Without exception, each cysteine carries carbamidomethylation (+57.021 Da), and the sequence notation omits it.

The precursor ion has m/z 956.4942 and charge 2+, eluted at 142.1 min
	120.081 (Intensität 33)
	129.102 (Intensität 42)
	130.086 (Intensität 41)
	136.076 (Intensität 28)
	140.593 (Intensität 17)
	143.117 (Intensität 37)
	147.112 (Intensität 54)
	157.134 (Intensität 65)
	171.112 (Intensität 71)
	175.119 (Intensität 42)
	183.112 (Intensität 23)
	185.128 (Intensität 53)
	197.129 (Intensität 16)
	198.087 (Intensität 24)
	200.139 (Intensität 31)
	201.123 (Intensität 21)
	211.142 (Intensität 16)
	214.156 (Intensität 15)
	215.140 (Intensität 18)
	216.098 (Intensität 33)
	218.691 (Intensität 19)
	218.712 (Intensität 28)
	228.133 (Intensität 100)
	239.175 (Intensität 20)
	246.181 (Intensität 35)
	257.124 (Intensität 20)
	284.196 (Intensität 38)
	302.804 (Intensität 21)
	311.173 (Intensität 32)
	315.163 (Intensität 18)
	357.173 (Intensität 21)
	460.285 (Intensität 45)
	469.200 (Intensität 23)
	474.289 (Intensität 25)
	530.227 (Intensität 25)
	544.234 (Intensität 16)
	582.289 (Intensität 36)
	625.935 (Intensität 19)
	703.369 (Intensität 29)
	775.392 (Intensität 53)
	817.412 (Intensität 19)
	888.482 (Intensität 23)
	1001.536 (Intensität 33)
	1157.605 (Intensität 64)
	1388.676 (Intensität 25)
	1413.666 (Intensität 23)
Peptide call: VAINTGPDQQIWDEVVK (prob. 90%)
Modifications: none
Monoisotopic mass: 1910.9738 Da
Precursor error: +0.0 ppm
Backbone bonds with an ion: 7 of 16
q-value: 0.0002
Species: Proteus mirabilis
Measured neutral mass: 1910.974 Da
Order not shown by the fragments: V1-A2, N4-Q10, W12-D13, E14-V15
Peak labels: 129.102: y1-H2O, 130.086: y1-NH3, 143.117: a2, 147.112: y1, 171.112: b2, 246.181: y2, 284.196: b3, 469.200: int(PDQQ), 474.289: y4, 530.227: int(WDEV), 582.289: int(PDQQI), 775.392: y6, 888.482: y7

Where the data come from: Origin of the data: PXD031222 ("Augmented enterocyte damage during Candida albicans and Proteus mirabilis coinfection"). Species listed for the study: Candida albicans and Proteus mirabilis HI4320. Sample conditions: strain: HI4320; medium: KBM cell culture medium; treatment: none (unconditioned medium); time: 5 h. The digesting enzyme was trypsin. Which instrument? Q Exactive HF.